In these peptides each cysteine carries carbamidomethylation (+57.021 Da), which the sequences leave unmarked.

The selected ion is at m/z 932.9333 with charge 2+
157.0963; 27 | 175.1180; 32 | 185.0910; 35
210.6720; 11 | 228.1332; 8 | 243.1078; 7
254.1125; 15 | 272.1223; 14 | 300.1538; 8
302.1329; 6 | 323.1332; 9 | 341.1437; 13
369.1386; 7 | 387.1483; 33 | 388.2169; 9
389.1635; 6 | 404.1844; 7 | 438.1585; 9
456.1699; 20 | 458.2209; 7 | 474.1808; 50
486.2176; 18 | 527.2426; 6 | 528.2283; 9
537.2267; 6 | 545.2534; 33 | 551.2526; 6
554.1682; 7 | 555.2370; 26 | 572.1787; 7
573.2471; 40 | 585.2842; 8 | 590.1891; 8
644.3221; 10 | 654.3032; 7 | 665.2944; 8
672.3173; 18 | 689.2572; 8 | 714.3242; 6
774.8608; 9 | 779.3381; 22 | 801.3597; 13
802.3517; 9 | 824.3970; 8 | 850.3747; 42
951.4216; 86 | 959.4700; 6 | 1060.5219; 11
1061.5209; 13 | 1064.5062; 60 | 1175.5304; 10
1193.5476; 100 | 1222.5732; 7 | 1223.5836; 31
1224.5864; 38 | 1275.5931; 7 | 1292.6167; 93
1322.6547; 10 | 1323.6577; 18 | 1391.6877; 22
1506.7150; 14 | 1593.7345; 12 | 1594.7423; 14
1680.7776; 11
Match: SPSSDVVELTANNFNDR
How sure: 0.99
Formula: C77H121N23O31 | Theoretical neutral mass: 1863.8599 Da | Mass error: -4.2 ppm | Share of listed intensity explained: 76% | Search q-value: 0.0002 | Precursor neutral mass: 1863.852 Da | Order not fixed by the main ion series: S1-P2, N15-D16
Fragment matches:
y1 +R 175.1180
y3 +ND 404.1844
y4 +F 551.2526
y5 +N 665.2944
y6 +N 779.3381
y7 +A 850.3747
y8 +T 951.4216
y9 +L 1064.5062
y10 +E 1193.5476
y11 +V 1292.6167
y12 +V 1391.6877
y13 +D 1506.7150
y14 +S 1593.7345
y15 +S 1680.7776
b2 +SP 185.0910
b3 +S 272.1223
b5 +SD 474.1808
b6 +V 573.2471
b7 +V 672.3173
b8 +E 801.3597
y10-H2O 1175.5304
y11-NH3 1275.5931
b3-H2O 254.1125
b4-H2O 341.1437
b5-H2O 456.1699
b6-H2O 555.2370
b7-H2O 654.3032
a2 157.0963
a6 545.2534
a7 644.3221
int. SDV 302.1329
int. PSSD 387.1483
int. SSDV 389.1635
int. PSSDV 486.2176
int. PSSDVV 585.2842
y14 iso1 1594.7423

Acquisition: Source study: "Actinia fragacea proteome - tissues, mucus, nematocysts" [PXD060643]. Sample species: Actinia fragacea. The protease here was trypsin. Which instrument? Q Exactive HF.